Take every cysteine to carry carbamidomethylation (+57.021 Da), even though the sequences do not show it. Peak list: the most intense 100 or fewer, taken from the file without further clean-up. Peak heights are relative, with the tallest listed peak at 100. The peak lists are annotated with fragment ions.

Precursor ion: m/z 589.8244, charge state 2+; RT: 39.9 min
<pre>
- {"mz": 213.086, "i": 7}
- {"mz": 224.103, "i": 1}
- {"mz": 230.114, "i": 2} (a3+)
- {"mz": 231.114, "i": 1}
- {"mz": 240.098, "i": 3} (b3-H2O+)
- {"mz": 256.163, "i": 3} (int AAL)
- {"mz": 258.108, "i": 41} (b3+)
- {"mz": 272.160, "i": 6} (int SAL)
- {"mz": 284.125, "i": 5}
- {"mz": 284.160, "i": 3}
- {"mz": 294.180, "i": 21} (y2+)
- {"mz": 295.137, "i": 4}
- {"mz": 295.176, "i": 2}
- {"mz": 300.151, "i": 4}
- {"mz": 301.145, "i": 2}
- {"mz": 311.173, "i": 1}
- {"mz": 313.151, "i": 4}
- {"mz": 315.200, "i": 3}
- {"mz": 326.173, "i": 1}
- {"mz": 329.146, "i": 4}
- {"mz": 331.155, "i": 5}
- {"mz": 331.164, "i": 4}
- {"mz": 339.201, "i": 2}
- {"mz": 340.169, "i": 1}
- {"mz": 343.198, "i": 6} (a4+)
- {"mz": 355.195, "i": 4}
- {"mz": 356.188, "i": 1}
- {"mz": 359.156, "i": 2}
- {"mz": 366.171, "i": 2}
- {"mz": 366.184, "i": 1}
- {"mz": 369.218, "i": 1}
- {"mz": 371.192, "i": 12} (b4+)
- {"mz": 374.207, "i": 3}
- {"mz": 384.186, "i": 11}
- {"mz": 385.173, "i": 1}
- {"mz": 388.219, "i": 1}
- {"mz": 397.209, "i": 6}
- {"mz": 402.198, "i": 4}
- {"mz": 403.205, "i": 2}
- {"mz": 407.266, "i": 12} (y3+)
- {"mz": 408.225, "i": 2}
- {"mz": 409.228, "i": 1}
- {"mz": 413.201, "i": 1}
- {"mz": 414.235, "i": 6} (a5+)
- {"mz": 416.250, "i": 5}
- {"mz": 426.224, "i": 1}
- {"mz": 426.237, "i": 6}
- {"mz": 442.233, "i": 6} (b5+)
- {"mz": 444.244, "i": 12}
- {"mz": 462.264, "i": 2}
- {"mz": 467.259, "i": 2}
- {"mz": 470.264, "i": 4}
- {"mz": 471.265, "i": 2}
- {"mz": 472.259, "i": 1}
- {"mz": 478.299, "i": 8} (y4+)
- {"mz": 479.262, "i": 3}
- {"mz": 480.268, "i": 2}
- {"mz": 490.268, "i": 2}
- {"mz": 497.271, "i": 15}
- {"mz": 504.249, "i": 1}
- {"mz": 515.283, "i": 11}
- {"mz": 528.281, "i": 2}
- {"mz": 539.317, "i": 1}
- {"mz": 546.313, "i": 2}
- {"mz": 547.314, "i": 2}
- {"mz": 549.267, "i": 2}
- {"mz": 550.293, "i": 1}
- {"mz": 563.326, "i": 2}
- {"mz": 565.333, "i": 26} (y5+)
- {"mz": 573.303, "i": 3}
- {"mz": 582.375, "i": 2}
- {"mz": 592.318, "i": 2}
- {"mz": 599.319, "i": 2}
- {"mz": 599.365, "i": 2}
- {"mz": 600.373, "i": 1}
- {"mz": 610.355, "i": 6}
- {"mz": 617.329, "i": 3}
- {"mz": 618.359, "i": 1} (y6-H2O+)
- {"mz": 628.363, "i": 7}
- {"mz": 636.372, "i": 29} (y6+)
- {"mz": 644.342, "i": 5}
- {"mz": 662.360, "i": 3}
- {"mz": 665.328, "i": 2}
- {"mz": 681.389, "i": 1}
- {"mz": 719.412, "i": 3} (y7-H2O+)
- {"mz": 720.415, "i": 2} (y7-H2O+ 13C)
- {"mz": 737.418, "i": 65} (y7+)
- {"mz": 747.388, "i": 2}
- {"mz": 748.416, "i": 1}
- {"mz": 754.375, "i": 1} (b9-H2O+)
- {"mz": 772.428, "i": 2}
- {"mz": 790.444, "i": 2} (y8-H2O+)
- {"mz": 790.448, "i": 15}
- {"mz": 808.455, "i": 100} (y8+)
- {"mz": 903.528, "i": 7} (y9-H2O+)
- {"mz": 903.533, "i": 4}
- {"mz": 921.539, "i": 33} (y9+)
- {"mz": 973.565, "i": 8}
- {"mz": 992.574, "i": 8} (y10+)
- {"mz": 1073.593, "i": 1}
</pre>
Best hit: DAALATASALFK - 99%
Formula: C53H87N13O17
Precursor mass error: -0.0 ppm
Explained intensity: 61%
Cleavages seen: 9 of 11
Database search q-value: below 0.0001

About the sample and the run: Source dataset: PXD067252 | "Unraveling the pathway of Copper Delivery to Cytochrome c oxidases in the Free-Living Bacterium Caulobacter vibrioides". The sample analysed here came from Caulobacter vibrioides NA1000. Sample conditions: strain: NA1000; material: whole cells. Digest: trypsin. Source instrument: timsTOF Pro.